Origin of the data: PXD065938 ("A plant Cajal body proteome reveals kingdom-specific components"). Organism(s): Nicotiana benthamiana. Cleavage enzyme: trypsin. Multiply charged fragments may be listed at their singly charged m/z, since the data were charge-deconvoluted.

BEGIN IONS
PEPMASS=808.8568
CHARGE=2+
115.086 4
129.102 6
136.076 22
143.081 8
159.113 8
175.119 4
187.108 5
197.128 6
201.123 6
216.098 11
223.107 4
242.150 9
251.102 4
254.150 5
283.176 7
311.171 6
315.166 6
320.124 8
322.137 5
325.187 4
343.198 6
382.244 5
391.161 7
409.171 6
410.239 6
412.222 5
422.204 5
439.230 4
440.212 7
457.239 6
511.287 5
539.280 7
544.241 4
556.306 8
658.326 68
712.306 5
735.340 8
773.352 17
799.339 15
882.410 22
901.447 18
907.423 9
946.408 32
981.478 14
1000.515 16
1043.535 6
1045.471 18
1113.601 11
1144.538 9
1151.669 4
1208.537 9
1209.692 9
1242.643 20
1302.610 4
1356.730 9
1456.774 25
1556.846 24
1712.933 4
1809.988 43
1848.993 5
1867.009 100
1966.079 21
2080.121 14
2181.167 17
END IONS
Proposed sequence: YSSAYVFSFENM(+15.99)R [99%]
Elemental formula: C73H101N17O23S | Theoretical neutral mass: 1615.6977 Da | Matched intensity: 24% | Cleavages seen: 7 of 12 | Measured neutral mass: 1615.699 Da | Residues whose order the peaks leave open: Y1-S2, S3-A4, F9-M12
Annotated peaks: imm(Y) = 136.076, y1 = 175.119, a2 = 223.107, b2 = 251.102, b3-H2O = 320.124, b4-H2O = 391.161, b4 = 409.171, y5 = 712.306, y6-CH4SO = 735.340, y6 = 799.339, y7-CH4SO = 882.410, y7 = 946.408, y8-CH4SO = 981.478, y8 = 1045.471, y9-CH4SO = 1144.538, y9 = 1208.537, y11-CH4SO = 1302.610